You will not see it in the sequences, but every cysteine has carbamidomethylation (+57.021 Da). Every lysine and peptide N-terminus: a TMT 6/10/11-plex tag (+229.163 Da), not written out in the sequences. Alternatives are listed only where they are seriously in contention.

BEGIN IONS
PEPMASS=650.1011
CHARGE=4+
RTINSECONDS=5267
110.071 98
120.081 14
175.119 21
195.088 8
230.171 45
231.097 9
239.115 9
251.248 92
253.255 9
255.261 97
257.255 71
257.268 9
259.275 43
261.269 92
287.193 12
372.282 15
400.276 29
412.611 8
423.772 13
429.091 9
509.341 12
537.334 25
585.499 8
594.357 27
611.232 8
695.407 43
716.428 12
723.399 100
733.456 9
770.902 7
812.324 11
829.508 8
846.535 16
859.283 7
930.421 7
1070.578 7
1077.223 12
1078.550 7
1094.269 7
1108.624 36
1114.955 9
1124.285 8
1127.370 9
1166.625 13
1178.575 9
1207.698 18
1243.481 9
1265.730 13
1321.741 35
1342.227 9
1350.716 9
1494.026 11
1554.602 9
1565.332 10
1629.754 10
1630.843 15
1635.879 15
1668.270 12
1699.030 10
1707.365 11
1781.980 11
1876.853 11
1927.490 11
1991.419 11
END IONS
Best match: GIHGEHTESVGGVFDISNKR 0.99
Modifications: only the fixed ones
Formula: C107[13C]8H183N31[15N]2O35
Precursor mass error: -0.4 ppm
Backbone bonds with an ion: 11 of 19
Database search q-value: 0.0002
From protein: Creatine kinase (MGAL_10B039074, A0A8B6G3F1)
Residues: 306-325
Organism: Mytilus galloprovincialis
Stretches of unproven order: H6-V10, F14-D15, S17-K19
Fragment ions: imm. H 110.071, imm. F 120.081, y1 175.119, tag ion 230.171, b1 287.193, a2 372.282, b2 400.276, y5 2+ 423.772, a3 509.341, b3 537.334, b4 594.357, a5 695.407, y4-NH3 716.428, b5 723.399, y4 733.456, y5-NH3 829.508, y5 846.535, y7 1108.624, y8 1207.698, y10 1321.741

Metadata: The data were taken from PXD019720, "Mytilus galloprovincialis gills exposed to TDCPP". Sample: Mytilus galloprovincialis. Enzyme used for proteolysis: trypsin. Spectrometer: LTQ Orbitrap Elite.